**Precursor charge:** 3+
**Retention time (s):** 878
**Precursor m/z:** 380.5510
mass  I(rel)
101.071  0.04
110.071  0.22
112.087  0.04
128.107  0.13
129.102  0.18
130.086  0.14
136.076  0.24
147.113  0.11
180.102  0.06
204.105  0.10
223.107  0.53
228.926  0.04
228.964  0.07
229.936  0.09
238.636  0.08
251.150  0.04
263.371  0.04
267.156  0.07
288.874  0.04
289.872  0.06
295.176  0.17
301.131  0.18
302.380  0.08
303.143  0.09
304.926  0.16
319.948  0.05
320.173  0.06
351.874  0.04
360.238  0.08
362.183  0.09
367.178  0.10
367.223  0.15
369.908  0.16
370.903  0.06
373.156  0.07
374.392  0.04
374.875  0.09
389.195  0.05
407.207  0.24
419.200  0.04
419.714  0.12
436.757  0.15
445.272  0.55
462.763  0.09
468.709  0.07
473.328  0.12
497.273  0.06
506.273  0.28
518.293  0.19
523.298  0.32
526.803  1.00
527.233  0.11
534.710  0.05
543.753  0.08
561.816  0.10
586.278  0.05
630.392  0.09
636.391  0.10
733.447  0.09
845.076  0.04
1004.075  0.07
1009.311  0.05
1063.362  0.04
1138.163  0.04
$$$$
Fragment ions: {"y1 +K": 147.11, "y3 +RG": 360.24, "y4 +Y": 523.30, "y5 +I": 636.39, "y6 +P": 733.45, "y6^2": 367.22, "y7^2 +R": 445.27, "y8^2 +Y": 526.80, "b3 +SYR": 407.21, "b3^2": 204.11, "b8^2": 497.27, "y1-H2O": 129.10, "y1-NH3": 130.09, "y4-NH3": 506.27, "y7-NH3^2": 436.76, "y8-NH3^2": 518.29, "b3-H2O": 389.20, "a2": 223.11, "precursor-NH3^3": 374.88, "internal YR": 320.17, "imm R-NH3": 112.09, "imm Y": 136.08}
Best match: SYRPIYRGK [strong]
Calculated mass: 1138.6247 Da
Mass error: +5.6 ppm
Backbone bonds with an ion: 7 of 8
Observed mass: 1138.631 Da
Order taken from the database: R7-G8

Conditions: organism=Homo sapiens. MS2 fragmentation method: HCD.